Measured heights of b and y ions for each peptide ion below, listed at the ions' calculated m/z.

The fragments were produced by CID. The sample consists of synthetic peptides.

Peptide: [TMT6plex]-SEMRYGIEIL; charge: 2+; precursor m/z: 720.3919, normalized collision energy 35
317.20,0.030 b1
446.24,0.160 b2
448.73,0.010 b5++
477.24,0.050 b6++
533.78,0.090 b7++
577.29,0.030 b3
598.30,1.000 b8++
654.84,0.450 b9++
707.40,0.010 y6
733.39,0.030 b4
863.50,0.030 y7
953.47,0.010 b6
994.54,0.230 y8
1066.56,0.030 b7
1123.58,0.040 y9
1195.60,0.060 b8

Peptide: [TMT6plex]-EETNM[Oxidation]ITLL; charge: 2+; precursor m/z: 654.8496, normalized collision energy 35
245.19,0.083 y2
346.23,0.083 y3
459.32,0.042 y4
589.30,1.000 b3
850.38,0.083 b5
963.47,0.208 b6
1064.51,0.250 b7

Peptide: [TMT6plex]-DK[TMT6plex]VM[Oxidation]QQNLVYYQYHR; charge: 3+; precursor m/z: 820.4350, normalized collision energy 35
345.20,0.294 b1
475.24,0.059 y3
603.30,0.177 y4
628.31,0.353 y9++
659.86,0.294 b7++
702.46,0.118 b2
716.41,0.294 b8++
756.37,0.177 y11++
766.36,1.000 y5
801.52,0.118 b3
847.47,0.118 b10++
929.43,0.529 y6
993.03,0.118 b12++
1028.49,0.353 y7
1058.05,0.177 y14++
1074.56,0.059 b13++
1141.58,0.118 y8
1143.09,0.118 b14++
1255.62,0.118 y9

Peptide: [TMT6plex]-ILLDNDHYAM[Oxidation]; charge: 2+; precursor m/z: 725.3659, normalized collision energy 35
237.09,0.020 y2
343.25,0.030 b1
400.15,0.070 y3
456.34,0.040 b2
525.79,0.740 b7++
537.21,0.080 y4
569.42,0.040 b3
607.32,0.820 b8++
642.84,1.000 b9++
652.24,0.030 y5
684.45,0.300 b4
766.28,0.100 y6
798.49,0.030 b5
881.31,0.030 y7
913.52,0.310 b6
994.39,0.030 y8
1050.58,0.250 b7
1107.48,0.040 y9
1213.64,0.050 b8

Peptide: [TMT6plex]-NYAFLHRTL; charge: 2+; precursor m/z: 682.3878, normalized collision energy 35
344.21,0.090 b1
389.25,0.040 y3
393.73,0.030 y6++
488.27,0.070 b6++
507.28,0.100 b2
510.78,0.010 y8++
526.31,0.090 y4
566.32,0.330 b7++
578.31,0.110 b3
616.84,1.000 b8++
639.39,0.120 y5
725.38,0.190 b4
786.46,0.090 y6
838.47,0.250 b5
857.50,0.140 y7
975.52,0.070 b6
1020.56,0.110 y8
1232.67,0.010 b8

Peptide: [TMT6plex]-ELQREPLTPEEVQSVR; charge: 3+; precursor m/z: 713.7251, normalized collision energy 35
274.19,0.030 y2
359.21,0.197 b1
361.22,0.061 y3
378.73,0.439 b4++
443.25,0.621 b5++
472.30,0.379 b2
489.28,0.121 y4
491.78,0.091 b6++
522.77,0.045 y9++
548.32,0.258 b7++
588.35,0.470 y5
598.85,0.636 b8++
600.36,0.258 b3
627.84,0.015 y11++
647.37,0.030 b9++
692.36,0.061 y12++
717.39,0.182 y6
756.46,0.030 b4
770.41,0.045 y13++
776.41,0.561 b11++
825.95,0.288 b12++
834.44,0.106 y14++
846.43,0.121 y7
885.50,0.076 b5
889.98,0.394 b13++
890.98,0.470 y15++
933.49,0.136 b14++
943.48,1.000 y8
982.55,0.182 b6
1044.53,0.212 y9
1095.64,0.061 b7
1157.62,0.030 y10
1196.68,0.121 b8
1254.67,0.364 y11
1383.71,0.061 y12

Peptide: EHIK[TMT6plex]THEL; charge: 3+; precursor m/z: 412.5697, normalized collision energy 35
132.10,0.036 y1
250.13,0.018 y4++
261.14,0.091 y2
267.11,0.127 b2
369.23,1.000 b4++
380.19,0.091 b3
398.20,0.200 y3
419.75,0.055 b5++
428.76,0.491 y5++
485.30,0.673 y6++
488.28,0.364 b6++
499.25,0.091 y4
552.80,0.436 b7++
553.83,0.291 y7++